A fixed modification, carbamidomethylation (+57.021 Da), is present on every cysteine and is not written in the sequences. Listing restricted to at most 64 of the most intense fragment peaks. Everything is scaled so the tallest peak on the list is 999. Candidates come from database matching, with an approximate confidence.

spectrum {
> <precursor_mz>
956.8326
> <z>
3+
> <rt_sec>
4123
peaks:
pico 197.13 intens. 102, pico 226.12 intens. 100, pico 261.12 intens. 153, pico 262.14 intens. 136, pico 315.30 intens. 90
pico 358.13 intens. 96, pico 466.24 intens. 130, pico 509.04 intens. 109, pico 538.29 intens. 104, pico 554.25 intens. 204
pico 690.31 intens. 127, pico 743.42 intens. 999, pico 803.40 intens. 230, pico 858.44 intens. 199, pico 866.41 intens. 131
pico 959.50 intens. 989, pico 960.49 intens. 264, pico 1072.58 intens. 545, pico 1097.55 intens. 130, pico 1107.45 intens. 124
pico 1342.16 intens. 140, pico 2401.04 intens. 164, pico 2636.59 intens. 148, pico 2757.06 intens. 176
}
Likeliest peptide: M[Oxidation]KDDAIIILDPVNQDVITDGLNNGIR (tentative)
Observed mass: 2867.476 Da
Ions assigned: 743.42: y7, 959.50: y9, 1072.58: y10, 803.40: b7, 858.44: y8, 690.31: b6, 197.13: PV internal

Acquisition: Conditions of this sample: organism: Bacillus sp. The protease here was trypsin.